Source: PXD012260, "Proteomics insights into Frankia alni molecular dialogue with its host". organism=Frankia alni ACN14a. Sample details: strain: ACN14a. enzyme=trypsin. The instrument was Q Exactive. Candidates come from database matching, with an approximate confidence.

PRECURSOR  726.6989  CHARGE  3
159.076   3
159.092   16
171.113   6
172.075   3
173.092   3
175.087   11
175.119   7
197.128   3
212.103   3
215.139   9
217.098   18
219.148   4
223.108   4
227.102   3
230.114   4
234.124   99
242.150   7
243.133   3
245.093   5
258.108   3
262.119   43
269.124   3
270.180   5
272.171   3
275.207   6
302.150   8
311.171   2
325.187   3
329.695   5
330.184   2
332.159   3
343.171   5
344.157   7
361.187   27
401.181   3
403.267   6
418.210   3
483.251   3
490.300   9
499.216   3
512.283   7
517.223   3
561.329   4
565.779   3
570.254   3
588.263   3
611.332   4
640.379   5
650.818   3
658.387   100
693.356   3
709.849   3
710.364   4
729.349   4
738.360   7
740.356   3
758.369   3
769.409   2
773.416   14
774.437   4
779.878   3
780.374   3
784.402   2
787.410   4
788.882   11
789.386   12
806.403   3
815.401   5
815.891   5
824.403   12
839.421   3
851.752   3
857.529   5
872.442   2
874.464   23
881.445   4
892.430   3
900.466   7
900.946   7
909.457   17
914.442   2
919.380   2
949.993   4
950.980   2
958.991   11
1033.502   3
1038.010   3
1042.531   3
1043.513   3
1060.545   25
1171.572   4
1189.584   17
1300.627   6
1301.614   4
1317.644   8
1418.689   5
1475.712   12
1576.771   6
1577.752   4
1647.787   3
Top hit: NFVGLATGTQEWTDPASGAKK
Assignment confidence: confident, 99%
PTMs: none
Monoisotopic mass: 2177.0753 Da
Share of listed intensity explained: 76%
Taxon: Frankia alni
Peak identities:
159.076  TG internal
159.092  W immonium
171.113  GL internal
173.092  AT internal
212.103  TQ-H2O internal
230.114  TQ internal
234.124  a2
242.150  GLA internal
245.093  b2-NH3
258.108  QE internal
262.119  b2
270.180  VGL internal
275.207  y2
329.695  y7^2
344.157  b3-NH3
361.187  b3
401.181  b4-NH3
403.267  y4
418.210  b4
490.300  y5
512.283  PASGAK internal
640.379  y7-H2O
650.818  y12-NH3^2
658.387  y7
709.849  y13^2
729.349  y14-H2O^2
738.360  y14^2
773.416  y8
779.878  y15-H2O^2
780.374  y15-NH3^2
788.882  y15^2
789.386  y15^2 13C
815.401  y16-H2O^2
815.891  y16-NH3^2
824.403  y16^2
874.464  y9
900.946  y18-NH3^2
909.457  y18^2
949.993  y19-H2O^2
958.991  y19^2
1042.531  y10-H2O
1043.513  y10-NH3
1060.545  y10
1171.572  y11-H2O
1189.584  y11
1300.627  y12-NH3
1317.644  y12
1418.689  y13
1475.712  y14
1576.771  y15
1647.787  y16